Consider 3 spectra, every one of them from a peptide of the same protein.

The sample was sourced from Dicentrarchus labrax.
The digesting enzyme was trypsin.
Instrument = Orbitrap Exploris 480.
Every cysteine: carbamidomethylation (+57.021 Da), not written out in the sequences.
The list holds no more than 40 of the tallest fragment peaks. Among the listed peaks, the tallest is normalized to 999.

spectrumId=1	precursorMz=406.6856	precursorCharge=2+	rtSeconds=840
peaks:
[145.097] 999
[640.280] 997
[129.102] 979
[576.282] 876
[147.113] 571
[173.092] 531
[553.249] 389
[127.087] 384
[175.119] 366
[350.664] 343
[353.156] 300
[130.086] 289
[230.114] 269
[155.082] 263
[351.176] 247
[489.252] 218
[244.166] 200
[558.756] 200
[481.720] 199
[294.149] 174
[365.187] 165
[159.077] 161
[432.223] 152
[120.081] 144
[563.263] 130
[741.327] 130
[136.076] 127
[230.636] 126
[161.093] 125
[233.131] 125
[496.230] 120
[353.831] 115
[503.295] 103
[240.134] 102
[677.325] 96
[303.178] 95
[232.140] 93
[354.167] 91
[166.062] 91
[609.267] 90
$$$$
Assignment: ATSGMAM(+15.99)K, 99%
Marked peaks: 145.097 = a2, 640.280 = y6, 129.102 = y1-H2O, 576.282 = y6-CH4SO, 147.113 = y1, 173.092 = b2, 553.249 = y5, 130.086 = y1-NH3, 155.082 = b2-H2O, 489.252 = y5-CH4SO, 294.149 = y2, 365.187 = y3, 741.327 = y7, 496.230 = y4, 677.325 = y7-CH4SO

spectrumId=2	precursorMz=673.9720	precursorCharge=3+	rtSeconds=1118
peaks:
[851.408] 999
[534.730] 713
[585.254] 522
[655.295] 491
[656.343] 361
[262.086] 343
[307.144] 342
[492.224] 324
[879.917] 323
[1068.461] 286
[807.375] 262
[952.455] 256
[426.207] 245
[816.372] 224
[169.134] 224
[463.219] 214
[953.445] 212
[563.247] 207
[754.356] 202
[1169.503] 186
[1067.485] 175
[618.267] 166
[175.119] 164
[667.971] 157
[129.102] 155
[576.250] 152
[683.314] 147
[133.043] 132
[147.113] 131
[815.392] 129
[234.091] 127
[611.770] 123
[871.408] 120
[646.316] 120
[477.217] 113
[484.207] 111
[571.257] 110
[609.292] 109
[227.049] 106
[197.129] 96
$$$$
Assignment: TCEARPTHDTPVYGQCK, 99%
Marked peaks: 851.408 = y7, 534.730 = b9 2+, 585.254 = b10 2+, 262.086 = b2, 307.144 = y2, 492.224 = y4, 879.917 = y15 2+, 1068.461 = b9, 952.455 = y8, 426.207 = y7 2+, 816.372 = b7, 169.134 = int(PV-CO), 754.356 = y6, 1169.503 = b10, 1067.485 = y9, 618.267 = b5, 667.971 = precursor-H2O 3+, 129.102 = y1-H2O, 576.250 = b10-H2O 2+, 683.314 = b12 2+, 133.043 = C(cam) immonium, 147.113 = y1, 815.392 = y14 2+, 234.091 = a2, 871.408 = y15-NH3 2+, 477.217 = b8 2+, 197.129 = int(PV)

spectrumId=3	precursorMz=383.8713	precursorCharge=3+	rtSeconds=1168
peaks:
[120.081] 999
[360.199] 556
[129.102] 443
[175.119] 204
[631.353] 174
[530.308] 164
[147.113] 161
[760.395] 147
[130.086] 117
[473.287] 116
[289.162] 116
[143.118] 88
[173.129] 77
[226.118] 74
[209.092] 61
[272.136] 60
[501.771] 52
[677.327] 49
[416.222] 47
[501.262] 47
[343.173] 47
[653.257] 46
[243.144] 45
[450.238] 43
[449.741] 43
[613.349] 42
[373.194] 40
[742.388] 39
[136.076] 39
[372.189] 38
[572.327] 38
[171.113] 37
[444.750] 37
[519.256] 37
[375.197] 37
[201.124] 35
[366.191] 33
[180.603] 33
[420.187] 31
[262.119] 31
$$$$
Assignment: FNKETGLANR, 99%
Marked peaks: 120.081 = F immonium, 360.199 = y3, 175.119 = y1, 631.353 = y6, 530.308 = y5, 760.395 = y7, 473.287 = y4, 289.162 = y2, 143.118 = int(GL-CO), 272.136 = y2-NH3, 501.771 = y9 2+, 677.327 = b6, 343.173 = y3-NH3, 243.144 = int(NK), 742.388 = y7-H2O, 372.189 = y7-NH3 2+, 171.113 = int(GL), 444.750 = y8 2+, 519.256 = b4, 180.603 = y3 2+, 262.119 = b2

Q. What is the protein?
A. Cystatin fetuin-B-type domain-containing protein (A0A8P4G3X5).

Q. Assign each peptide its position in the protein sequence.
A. TCEARPTHDTPVYGQCK (100-116), FNKETGLANR (174-183), ATSGMAMK (192-199).

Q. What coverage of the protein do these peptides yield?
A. Sequence coverage is 7% (35 of 508 residues).